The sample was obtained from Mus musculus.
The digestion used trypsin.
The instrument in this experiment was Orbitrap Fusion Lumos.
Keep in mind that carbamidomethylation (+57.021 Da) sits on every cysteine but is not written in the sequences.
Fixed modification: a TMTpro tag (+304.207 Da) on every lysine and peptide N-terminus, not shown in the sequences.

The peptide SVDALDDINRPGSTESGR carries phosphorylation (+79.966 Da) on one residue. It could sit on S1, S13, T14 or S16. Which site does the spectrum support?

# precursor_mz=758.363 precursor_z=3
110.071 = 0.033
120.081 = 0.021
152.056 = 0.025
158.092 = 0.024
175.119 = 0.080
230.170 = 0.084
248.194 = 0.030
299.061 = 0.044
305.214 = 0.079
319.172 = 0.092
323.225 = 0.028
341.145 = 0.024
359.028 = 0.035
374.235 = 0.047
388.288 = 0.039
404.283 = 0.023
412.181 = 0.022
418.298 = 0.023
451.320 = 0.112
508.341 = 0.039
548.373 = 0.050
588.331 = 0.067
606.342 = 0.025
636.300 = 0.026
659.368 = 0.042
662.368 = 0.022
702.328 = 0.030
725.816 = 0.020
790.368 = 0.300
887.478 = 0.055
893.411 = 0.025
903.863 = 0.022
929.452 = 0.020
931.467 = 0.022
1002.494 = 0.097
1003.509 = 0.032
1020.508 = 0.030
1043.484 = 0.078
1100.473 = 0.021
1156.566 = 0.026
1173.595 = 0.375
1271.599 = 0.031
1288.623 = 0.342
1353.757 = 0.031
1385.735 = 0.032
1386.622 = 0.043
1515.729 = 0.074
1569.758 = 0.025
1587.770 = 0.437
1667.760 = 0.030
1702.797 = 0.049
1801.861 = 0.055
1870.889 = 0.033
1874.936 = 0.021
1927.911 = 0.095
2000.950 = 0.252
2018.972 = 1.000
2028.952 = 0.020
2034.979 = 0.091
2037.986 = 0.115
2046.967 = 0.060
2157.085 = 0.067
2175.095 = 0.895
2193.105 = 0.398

The modification sits at S1, so the peptide is S[+79.9663]VDALDDINRPGSTESGR. What is seen for y11 at 1173.595, y12 at 1288.623 and y15 at 1587.770 fits S1 and does not fit S13. S1 fits y11 at 1173.595, y12 at 1288.623 and y15 at 1587.770; the alternative, T14, fails to. ion(s): y11 at 1173.595, y12 at 1288.623 and y15 at 1587.770 | fits: S1 | does not fit: S16.

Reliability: very strong
Peak labels: y1-NH3 (158.092); y1 (175.119); whole tag (305.214); y3 (319.172); b3-H3PO4 (588.331); y6 (636.300); b4-H3PO4 (659.368); y13^2+ (702.328); y8 (790.368); b6-H3PO4 (887.478); y10-NH3 (1043.484); b7 (1100.473); y11-NH3 (1156.566); y11 (1173.595); y12-NH3 (1271.599); y12 (1288.623); b10-H3PO4 (1385.735); y13-NH3 (1386.622); y15-H2O (1569.758); y15 (1587.770); y16 (1702.797); y17 (1801.861)